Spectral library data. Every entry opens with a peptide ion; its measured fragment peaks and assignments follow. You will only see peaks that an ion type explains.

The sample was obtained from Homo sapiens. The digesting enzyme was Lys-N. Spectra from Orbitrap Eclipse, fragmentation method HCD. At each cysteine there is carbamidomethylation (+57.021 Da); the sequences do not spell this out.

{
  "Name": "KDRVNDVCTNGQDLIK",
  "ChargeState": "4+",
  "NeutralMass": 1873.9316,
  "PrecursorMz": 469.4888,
  "peak_list": [[129.102,100,"y1-H2O"],[364.686,41,"b6++"],[414.223,36,"b7++"],[133.043,33,"immonium C(cam)"],[147.112,32,"y1"],[356.173,27,"b6-NH3++"],[488.305,26,"y4"],[673.382,25,"y6"],[400.225,24,"b3"],[728.361,22,"b6"],[130.086,18,"y1-NH3"],[630.298,16,"b11++"],[260.197,15,"y2"],[827.427,11,"b7"],[743.330,10,"b13-NH3++"],[405.709,10,"b7-NH3++"],[711.345,9,"b6-NH3"]]
}
Est. probability: 0.99